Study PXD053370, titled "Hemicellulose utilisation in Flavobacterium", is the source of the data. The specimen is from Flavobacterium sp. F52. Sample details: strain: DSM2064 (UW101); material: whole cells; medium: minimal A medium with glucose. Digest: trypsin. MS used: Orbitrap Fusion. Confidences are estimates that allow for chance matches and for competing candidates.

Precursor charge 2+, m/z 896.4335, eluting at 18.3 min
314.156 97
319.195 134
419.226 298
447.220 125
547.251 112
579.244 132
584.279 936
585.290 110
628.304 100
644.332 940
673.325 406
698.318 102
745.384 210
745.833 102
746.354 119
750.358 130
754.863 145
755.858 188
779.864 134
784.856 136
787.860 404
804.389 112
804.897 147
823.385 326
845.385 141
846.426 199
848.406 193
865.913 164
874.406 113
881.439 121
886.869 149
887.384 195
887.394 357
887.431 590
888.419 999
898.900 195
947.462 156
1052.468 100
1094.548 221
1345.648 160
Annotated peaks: 319.195 is y3, 419.226 is a4, 447.220 is b4, 584.279 is b5, 644.332 is y6, 673.325 is y12++, 698.318 is b6, 745.384 is y7, 746.354 is y13-NH3++, 754.863 is y13++, 787.860 is b14++, 804.389 is y14++, 804.897 is y14++ 13C, 823.385 is b15++, 845.385 is b7, 846.426 is y8, 887.431 is p-H2O++, 947.462 is y9, 1094.548 is y10, 1345.648 is y12
Best candidate: PSVYHNFTTTPNNTAK, 0.99
PTMs: none | Calculated mass: 1790.8588 Da | Bonds covered: 12 of 15 | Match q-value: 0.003 | Stretches of unproven order: P1-S2, P11-N13